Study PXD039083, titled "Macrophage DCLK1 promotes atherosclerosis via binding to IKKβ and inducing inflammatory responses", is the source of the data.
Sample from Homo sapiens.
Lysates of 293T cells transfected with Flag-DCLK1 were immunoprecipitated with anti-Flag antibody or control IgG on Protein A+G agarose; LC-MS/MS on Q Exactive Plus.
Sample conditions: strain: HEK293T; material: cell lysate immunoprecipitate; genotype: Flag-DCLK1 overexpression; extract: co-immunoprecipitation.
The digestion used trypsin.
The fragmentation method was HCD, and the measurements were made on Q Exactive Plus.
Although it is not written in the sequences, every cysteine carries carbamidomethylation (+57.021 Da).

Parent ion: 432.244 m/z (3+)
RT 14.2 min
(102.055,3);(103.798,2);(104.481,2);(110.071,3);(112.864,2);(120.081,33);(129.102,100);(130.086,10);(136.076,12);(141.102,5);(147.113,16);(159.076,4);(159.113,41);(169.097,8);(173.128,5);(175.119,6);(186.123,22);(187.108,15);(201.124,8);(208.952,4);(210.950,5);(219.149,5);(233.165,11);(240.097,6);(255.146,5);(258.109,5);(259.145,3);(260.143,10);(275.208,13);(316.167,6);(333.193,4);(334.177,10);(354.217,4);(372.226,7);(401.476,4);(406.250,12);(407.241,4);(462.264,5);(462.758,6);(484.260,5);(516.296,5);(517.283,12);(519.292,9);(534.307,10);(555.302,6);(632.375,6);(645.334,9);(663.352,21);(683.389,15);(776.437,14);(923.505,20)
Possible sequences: {"GKSVFLEQMKK": "99%"}
PTMs: none; Molecular formula: C58H99N15O16S; Matched intensity: 79%; Backbone bonds with an ion: 8 of 10; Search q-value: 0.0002; Protein: eIF5-mimic protein 2 (BZW1, Q7L1Q6); Neutral mass: 1293.710 Da
Fragment assignments:
102.055 → imm E
120.081 → imm F
129.102 → y1-H2O
130.086 → y1-NH3
147.113 → y1
159.113 → internal SV-CO
169.097 → b2-NH3
186.123 → b2
187.108 → internal SV
240.097 → internal EQ-H2O
255.146 → b3-H2O
258.109 → internal EQ
259.145 → y4-NH3(2+)
260.143 → internal MK
275.208 → y2
316.167 → internal SVF-H2O
334.177 → internal SVF
354.217 → b4-H2O
372.226 → b4
406.250 → y3
516.296 → y4-H2O
517.283 → y4-NH3
519.292 → b5
534.307 → y4
555.302 → y9(2+)
632.375 → b6
645.334 → y5-H2O
663.352 → y5
776.437 → y6
923.505 → y7